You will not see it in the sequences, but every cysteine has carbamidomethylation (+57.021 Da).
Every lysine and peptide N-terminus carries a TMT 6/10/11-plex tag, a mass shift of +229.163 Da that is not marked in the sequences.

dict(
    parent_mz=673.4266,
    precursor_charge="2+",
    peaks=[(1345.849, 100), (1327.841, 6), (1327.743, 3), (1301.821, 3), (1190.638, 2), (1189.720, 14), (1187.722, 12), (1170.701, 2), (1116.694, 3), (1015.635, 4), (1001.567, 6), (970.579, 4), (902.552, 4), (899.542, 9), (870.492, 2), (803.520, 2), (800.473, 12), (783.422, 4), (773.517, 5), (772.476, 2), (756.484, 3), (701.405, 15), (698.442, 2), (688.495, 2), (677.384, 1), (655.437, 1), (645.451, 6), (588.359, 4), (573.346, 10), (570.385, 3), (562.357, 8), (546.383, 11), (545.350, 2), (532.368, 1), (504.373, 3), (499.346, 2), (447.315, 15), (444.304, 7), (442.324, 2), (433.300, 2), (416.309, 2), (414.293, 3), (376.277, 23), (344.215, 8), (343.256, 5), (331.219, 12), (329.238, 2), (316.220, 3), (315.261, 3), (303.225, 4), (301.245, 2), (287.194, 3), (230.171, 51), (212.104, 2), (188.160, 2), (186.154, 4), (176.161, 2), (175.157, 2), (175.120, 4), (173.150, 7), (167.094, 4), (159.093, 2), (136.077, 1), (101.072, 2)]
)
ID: TLEQVVAK (0.99)
Molecular formula: C55[13C]8H110N12[15N]2O17; Theoretical neutral mass: 1344.8382 Da; Mass error: +0.3 ppm; Bond coverage: 7 of 7; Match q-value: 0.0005; Measured neutral mass: 1344.839 Da; Order not shown by the fragments: none
Peak assignments:
m/z 101.072: imm Q
m/z 230.171: intact tag
m/z 303.225: a1
m/z 331.219: b1
m/z 376.277: y1
m/z 416.309: a2
m/z 444.304: b2
m/z 447.315: y2
m/z 545.350: a3
m/z 546.383: y3
m/z 573.346: b3
m/z 645.451: y4
m/z 701.405: b4
m/z 756.484: y5-17
m/z 772.476: a5
m/z 773.517: y5
m/z 800.473: b5
m/z 899.542: b6
m/z 902.552: y6
m/z 970.579: b7
m/z 1015.635: y7
m/z 1345.849: parent

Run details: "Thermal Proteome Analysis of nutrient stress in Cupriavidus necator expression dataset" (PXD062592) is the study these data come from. In terms of species, the sample is from Cupriavidus necator H16. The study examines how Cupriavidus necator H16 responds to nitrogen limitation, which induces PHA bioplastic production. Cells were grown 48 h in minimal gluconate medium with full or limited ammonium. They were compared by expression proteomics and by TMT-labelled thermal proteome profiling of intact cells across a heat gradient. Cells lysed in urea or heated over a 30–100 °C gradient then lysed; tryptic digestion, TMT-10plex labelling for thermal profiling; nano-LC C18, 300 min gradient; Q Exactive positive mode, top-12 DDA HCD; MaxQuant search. Proteolytic enzyme: trypsin. Instrument = Q Exactive. Peaks come from MaxQuant's processed lists, in which most multiply charged fragments are given as 1+.